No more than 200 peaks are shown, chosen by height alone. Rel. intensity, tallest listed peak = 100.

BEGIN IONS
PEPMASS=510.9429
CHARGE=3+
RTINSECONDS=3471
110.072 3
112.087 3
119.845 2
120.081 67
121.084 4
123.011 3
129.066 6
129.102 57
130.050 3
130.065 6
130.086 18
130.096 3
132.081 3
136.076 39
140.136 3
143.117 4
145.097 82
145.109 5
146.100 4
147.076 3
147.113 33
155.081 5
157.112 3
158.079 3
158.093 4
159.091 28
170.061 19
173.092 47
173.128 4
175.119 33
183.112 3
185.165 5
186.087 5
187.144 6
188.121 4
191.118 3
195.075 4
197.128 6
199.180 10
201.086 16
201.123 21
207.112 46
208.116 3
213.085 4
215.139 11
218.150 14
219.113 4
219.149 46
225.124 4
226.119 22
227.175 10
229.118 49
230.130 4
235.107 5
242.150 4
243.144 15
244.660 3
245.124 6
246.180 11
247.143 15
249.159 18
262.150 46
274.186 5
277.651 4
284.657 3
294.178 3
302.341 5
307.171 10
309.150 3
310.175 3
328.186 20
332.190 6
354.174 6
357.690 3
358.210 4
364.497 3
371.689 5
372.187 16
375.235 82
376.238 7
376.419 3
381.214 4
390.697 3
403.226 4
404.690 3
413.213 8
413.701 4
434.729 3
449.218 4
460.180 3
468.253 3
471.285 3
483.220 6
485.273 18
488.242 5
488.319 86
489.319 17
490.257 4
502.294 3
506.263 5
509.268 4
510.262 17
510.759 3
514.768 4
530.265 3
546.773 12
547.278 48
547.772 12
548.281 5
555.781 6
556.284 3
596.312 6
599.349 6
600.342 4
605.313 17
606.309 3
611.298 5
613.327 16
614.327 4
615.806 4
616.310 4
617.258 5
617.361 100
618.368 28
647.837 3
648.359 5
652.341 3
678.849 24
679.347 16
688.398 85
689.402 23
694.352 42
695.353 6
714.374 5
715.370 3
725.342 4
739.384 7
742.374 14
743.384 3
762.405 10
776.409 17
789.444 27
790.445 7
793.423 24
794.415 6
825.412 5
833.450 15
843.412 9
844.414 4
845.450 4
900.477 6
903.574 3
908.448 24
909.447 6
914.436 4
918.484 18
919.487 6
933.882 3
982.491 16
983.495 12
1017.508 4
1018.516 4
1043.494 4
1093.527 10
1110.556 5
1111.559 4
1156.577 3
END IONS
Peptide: NKEIQETAEILSR
P(correct): 0.99
Close rivals: none
Chemical formula: C64H111N19O24; Precursor mass error: +1.3 ppm; Share of listed intensity explained: 40%; Cleavages seen: 11 of 12; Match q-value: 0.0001; Residues the ladder does not order: N1-K2
Ion assignments: 175.119 y1 | 262.150 y2 | 375.235 y3 | 188.121 y3^2+ | 488.319 y4 | 244.660 y4^2+ | 617.361 y5 | 688.398 y6 | 789.444 y7 | 918.484 y8 | 243.144 b2 | 372.187 b3 | 485.273 b4 | 613.327 b5 | 307.171 b5^2+ | 742.374 b6 | 371.689 b6^2+ | 843.412 b7 | 1043.494 b9 | 1156.577 b10 | 678.849 b12^2+ | 158.093 y1-NH3 | 245.124 y2-NH3 | 358.210 y3-NH3 | 471.285 y4-NH3 | 599.349 y5-H2O | 600.342 y5-NH3 | 900.477 y8-H2O | 514.768 y9-H2O^2+ | 226.119 b2-NH3 | 354.174 b3-H2O | 468.253 b4-NH3 | 596.312 b5-NH3 | 725.342 b6-NH3 | 825.412 b7-H2O | 413.213 b7-H2O^2+ | 413.701 b7-NH3^2+ | 449.218 b8-NH3^2+ | 714.374 a6 | 112.087 immonium R-NH3 | 376.238 y3 isotope | 489.319 y4 isotope | 614.327 b5 isotope | 618.368 y5 isotope | 679.347 b12^2+ isotope | 689.402 y6 isotope | 743.384 b6 isotope | 790.445 y7 isotope | 844.414 b7 isotope | 919.487 y8 isotope
Probably co-isolated: IDVFGSANKA, 2+, precursor 511.27. Ions: 218.150 y2 | 229.118 b2 | 328.186 b3 | 332.190 y3 | 403.226 y4 | 490.257 y5 | 694.352 y7 | 793.423 y8 | 908.448 y9

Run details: Digest: trypsin.